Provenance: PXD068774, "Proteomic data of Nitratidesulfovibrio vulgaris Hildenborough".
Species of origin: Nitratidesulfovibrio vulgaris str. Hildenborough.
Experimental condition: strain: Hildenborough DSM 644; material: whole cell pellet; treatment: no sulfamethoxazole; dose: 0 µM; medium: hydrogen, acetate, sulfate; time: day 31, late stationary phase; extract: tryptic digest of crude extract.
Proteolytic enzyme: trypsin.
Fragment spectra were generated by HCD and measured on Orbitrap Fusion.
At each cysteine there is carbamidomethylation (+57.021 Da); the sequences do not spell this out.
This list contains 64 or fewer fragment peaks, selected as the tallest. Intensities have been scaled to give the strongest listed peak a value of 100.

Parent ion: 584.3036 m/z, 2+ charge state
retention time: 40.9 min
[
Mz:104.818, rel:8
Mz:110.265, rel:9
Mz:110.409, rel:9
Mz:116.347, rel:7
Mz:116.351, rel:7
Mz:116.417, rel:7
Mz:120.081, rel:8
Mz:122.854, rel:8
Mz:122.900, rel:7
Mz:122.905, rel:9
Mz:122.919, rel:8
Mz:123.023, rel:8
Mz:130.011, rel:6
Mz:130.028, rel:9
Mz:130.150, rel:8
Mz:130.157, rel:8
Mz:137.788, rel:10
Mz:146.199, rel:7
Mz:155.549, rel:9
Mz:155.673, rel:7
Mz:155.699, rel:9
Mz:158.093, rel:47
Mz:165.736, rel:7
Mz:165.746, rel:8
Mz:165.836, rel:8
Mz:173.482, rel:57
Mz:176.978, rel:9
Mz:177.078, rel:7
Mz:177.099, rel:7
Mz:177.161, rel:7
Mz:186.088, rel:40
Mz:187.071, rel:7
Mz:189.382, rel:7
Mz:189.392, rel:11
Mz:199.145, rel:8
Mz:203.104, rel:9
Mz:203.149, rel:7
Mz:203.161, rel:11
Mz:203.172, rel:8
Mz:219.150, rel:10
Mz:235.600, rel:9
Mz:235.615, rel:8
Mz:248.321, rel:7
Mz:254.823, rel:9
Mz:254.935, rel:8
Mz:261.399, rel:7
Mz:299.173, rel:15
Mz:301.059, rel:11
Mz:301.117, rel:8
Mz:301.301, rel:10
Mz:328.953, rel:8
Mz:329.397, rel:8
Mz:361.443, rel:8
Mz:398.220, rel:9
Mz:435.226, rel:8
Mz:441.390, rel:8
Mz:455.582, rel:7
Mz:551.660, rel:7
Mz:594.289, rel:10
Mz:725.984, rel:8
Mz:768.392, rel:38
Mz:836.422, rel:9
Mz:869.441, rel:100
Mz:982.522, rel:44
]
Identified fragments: 768.392 (y6), 869.441 (y7), 435.226 (y7^2), 982.522 (y8), 186.088 (b2), 299.173 (b3), 158.093 (a2)
Proposed peptides:
* NAITSNKYEK	0.90
Molecular formula: C50H82N14O18
Monoisotopic mass: 1166.5932 Da
Error: -0.4 ppm
Matched intensity: 36%
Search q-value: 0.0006
From protein: Conserved domain protein (DVU_0949, Q72DI0)
Taxon: Nitratidesulfovibrio vulgaris
Neutral mass: 1166.593 Da
Order taken from the database: N1-A2, S5-K10